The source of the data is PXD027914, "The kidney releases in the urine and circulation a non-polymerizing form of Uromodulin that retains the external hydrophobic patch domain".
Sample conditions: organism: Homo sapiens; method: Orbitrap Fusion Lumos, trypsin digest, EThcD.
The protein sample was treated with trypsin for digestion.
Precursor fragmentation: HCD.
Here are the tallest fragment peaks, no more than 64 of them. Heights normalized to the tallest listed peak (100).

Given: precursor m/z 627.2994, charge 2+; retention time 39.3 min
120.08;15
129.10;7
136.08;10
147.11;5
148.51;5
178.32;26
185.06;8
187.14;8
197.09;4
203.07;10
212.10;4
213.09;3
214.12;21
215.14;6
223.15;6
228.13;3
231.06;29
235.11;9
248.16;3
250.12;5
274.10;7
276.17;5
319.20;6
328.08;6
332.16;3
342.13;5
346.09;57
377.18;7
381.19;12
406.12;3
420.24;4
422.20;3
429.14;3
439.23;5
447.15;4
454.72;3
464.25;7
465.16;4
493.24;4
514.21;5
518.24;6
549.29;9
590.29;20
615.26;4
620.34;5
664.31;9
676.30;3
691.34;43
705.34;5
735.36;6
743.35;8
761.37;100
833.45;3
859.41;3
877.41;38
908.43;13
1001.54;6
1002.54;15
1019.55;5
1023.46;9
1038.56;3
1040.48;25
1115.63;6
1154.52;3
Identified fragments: 691.34 -> y6 | 877.41 -> y7 | 1040.48 -> y8 | 214.12 -> b2 | 590.29 -> y5 | 136.08 -> imm(Y) | 664.31 -> b5 | 377.18 -> b3 | 276.17 -> y2 | 197.09 -> b2-NH3 | 859.41 -> y7-H2O | 1154.52 -> y9
Hits:
- VNYWTGQETR (secure)
PTMs: none; Calculated monoisotopic mass: 1252.5836 Da; Precursor error: +0.5 ppm; Bonds covered: 6 of 9; Order not shown by the fragments: G6-E8, T9-R10